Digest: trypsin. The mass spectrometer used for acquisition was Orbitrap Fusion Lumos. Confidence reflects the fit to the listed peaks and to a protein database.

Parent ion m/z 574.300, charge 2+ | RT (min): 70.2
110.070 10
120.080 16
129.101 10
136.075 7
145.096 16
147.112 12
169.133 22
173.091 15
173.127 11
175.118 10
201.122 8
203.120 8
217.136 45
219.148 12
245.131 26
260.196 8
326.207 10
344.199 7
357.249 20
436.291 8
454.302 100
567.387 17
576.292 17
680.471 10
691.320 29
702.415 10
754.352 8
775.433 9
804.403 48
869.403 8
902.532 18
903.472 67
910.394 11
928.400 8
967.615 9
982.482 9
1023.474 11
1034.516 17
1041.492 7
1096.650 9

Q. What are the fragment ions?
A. 175.12 = y1 +R, 576.29 = y4 +C(cam)QL, 691.32 = y5 +D, 804.40 = y6 +L, 903.47 = y7 +V, 1034.52 = y8 +M, 245.13 = b2 +IM, 344.20 = b3 +V, 217.14 = a2

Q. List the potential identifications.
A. {"IMVLDC(cam)QLR": "secure"}